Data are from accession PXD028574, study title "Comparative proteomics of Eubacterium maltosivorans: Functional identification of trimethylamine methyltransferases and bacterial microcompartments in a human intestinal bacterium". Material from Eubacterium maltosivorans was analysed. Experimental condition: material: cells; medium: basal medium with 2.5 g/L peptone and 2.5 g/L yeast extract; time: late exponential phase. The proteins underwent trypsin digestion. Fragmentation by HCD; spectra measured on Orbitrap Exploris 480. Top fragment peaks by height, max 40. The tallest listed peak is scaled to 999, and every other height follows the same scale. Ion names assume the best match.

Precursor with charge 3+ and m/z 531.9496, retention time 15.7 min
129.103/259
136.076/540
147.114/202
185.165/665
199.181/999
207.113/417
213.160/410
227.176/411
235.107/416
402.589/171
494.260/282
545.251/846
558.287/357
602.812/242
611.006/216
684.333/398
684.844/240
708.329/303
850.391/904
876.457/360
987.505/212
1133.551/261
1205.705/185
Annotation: 147.114 is y1, 876.457 is y7, 1133.551 is y9, 602.812 is y10++, 684.333 is y11++, 227.176 is b2, 129.103 is y1-H2O, 987.505 is y8-NH3, 494.260 is y8-NH3++, 558.287 is y9-H2O++, 199.181 is a2, 207.113 is int YA-CO, 235.107 is int YA, 136.076 is immonium Y
Suggested sequence: LLYAEQTEEIKEK (strong, 90%)
PTMs: none | Formula: C71H116N16O25 | Calculated mass: 1592.8298 Da | Share of listed intensity explained: 58% | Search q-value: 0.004 | Neutral mass: 1592.827 Da